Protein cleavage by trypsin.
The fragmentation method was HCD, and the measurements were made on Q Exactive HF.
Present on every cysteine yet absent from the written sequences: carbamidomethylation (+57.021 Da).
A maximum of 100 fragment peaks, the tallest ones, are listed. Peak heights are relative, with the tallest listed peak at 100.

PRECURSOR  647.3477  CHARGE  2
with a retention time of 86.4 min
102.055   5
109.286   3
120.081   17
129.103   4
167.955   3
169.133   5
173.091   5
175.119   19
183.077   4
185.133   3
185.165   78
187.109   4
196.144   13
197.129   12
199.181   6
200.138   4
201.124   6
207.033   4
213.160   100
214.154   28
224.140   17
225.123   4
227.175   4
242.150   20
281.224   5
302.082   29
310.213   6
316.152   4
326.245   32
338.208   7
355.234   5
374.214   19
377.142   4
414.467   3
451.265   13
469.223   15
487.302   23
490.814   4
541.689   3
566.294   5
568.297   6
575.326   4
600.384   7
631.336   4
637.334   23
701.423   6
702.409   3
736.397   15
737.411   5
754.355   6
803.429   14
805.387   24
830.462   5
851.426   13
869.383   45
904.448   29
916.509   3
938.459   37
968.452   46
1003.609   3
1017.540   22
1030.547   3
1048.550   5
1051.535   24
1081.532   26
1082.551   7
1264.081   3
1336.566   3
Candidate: VLIVDDAVFM(+15.99)R
How sure: 95%
Lower-ranked matches: none found
PTMs: oxidation on M10
Molecular formula: C58H96N14O17S
Theoretical neutral mass: 1292.6799 Da
Mass error: +0.8 ppm
Share of listed intensity explained: 51%
Bonds covered: 7 of 10
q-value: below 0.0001
Protein: Two-component system chemotaxis family response regulator CheY (cheY, A0A0A7RHJ6)
Residues: 5-15
Taxon: Liquorilactobacillus hordei
Measured neutral mass: 1292.681 Da
Fragment matches:
b2: 213.160
a2: 185.165
y8: 968.452
y7: 869.383
b3: 326.245
y8-CH4SO: 904.448
y9: 1081.532
y7-CH4SO: 805.387
y9-CH4SO: 1017.540
y1: 175.119
Imm-F: 120.081
y3: 469.223
y6: 754.355
int LI-CO: 199.181
y4: 568.297
y5-CH4SO: 575.326
int LI: 227.175
Probable second peptide in the scan: QLISDVADLYR/2 at m/z 646.85, with b2 242.150, b3 355.234, y3 451.265, y4 566.294, y5 637.334, y6 736.397, y7 851.426, y8 938.459